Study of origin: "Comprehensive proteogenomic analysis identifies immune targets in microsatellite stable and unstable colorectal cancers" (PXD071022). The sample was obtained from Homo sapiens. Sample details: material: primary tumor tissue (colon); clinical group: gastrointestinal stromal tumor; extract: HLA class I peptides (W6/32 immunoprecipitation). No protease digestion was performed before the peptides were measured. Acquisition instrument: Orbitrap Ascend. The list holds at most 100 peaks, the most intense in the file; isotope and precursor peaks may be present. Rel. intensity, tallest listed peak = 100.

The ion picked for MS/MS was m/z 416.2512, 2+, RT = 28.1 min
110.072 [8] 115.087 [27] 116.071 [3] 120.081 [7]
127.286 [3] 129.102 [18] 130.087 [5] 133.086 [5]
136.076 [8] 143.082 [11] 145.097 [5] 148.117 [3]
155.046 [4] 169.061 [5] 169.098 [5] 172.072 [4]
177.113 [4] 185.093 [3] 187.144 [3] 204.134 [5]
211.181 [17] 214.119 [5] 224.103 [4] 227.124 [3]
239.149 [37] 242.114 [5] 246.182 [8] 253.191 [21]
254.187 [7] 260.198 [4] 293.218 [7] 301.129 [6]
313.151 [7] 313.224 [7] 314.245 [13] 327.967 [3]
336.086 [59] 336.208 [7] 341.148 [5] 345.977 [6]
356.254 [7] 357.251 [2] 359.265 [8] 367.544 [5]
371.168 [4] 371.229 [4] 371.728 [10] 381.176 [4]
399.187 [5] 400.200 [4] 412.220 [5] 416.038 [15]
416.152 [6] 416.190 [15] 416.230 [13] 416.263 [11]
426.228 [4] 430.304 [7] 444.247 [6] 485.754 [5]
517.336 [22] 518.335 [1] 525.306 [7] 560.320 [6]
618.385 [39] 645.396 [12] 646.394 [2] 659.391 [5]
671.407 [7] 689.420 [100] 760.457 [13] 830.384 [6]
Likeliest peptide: AAATSALVK, very strong
Chemical formula: C36H66N10O12
Calculated monoisotopic mass: 830.4862 Da
Error: +2.0 ppm
Bond coverage: 7 of 8
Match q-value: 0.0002
Order not fixed by the main ion series: V8-K9
Marked peaks:
- a2, 115.087
- y1-H2O, 129.102
- y1-NH3, 130.087
- b2, 143.082
- b3, 214.119
- y2, 246.182
- y7-H2O++, 336.208
- y3, 359.265
- SALV internal, 371.229
- y8-H2O++, 371.728
- y4, 430.304
- y5, 517.336
- y5 isotope, 518.335
- y6, 618.385
- y7-H2O, 671.407
- y7, 689.420
- y8, 760.457